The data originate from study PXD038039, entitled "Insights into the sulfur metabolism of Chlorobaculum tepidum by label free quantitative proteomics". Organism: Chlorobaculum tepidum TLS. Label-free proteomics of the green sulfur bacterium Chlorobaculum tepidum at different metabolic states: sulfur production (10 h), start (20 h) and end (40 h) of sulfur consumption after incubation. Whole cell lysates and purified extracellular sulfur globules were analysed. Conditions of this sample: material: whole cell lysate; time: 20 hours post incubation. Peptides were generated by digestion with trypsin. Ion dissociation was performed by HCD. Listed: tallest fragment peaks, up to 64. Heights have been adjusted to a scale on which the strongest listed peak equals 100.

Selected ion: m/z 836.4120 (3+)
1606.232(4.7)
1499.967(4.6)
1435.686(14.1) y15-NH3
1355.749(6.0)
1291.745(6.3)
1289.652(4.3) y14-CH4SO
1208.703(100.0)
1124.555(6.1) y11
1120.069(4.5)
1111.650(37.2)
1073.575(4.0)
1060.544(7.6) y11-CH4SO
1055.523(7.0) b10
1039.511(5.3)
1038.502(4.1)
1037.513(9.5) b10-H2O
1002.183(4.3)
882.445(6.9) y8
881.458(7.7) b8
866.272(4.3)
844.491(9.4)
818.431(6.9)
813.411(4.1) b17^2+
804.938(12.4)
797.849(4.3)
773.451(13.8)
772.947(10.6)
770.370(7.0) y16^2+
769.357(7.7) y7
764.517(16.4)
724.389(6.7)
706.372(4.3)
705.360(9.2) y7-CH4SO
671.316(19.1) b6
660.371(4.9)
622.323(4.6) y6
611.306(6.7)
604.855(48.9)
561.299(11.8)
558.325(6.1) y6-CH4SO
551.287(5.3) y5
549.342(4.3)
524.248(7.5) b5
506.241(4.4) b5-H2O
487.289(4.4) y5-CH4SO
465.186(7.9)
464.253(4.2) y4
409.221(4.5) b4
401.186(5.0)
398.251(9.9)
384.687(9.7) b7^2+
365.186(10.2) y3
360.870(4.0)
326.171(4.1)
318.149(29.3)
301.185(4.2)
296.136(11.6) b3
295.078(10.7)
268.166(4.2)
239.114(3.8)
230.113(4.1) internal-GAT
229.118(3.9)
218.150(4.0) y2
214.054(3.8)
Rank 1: GTHIDFPISSVGATGNALM[Oxidation]ASVM[Oxidation]AK (prob. 99%)
PTMs: oxidation on M19 and oxidation on M23; Monoisotopic mass: 2506.2196 Da; Explained intensity: 30%; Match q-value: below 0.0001; Source protein: UDP-N-acetylglucosamine 1-carboxyvinyltransferase (murA, Q8KEX7); Residues: 156-180; Precursor neutral mass: 2506.214 Da
Probably mixed in: GLM[Oxidation]M[Oxidation]PPGLALVAVSER, charge 2, m/z 836.94; its peaks: 318.149 b3 | 465.186 b4 | 561.299 y5 | 660.371 y6 | 773.451 y7 | 844.491 y8 | 1111.650 y11 | 1208.703 y12